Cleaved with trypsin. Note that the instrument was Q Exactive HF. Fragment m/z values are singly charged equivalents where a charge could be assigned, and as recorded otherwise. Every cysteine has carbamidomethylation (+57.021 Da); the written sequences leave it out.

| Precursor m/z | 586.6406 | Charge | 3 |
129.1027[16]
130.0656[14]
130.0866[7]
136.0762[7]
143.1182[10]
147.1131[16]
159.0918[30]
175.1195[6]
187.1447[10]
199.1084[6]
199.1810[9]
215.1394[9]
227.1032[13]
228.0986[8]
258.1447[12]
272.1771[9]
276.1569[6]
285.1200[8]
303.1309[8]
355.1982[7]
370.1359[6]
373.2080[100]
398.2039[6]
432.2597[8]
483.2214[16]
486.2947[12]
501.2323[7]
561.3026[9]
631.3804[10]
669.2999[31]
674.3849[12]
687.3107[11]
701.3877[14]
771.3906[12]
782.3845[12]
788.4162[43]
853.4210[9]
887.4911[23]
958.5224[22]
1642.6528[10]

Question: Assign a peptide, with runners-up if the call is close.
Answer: DGTGGIWIAVSNTLPEK, 99%

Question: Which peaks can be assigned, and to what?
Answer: 147.1131 -> y1 | 276.1569 -> y2 | 373.2080 -> y3 | 486.2947 -> y4 | 701.3877 -> y6 | 788.4162 -> y7 | 887.4911 -> y8 | 958.5224 -> y9 | 501.2323 -> b6 | 687.3107 -> b7 | 129.1027 -> y1-H2O | 130.0866 -> y1-NH3 | 258.1447 -> y2-H2O | 130.0656 -> y2-NH3++ | 355.1982 -> y3-H2O | 771.3906 -> y7-NH3 | 370.1359 -> b5-H2O | 483.2214 -> b6-H2O | 669.2999 -> b7-H2O | 782.3845 -> b8-H2O | 853.4210 -> b9-H2O | 187.1447 -> TL-CO internal | 199.1084 -> PE-CO internal | 215.1394 -> TL internal | 227.1032 -> PE internal | 285.1200 -> SNT-H2O internal | 303.1309 -> SNT internal | 159.0918 -> imm W

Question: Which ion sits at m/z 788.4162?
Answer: m/z 788.4162 represents y7, namely the last 7 residues (SNTLPEK), charge 1+.

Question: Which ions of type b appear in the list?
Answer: b6 and b7.

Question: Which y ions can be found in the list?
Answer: y1, y2, y3, y4, y6, y7, y8 and y9.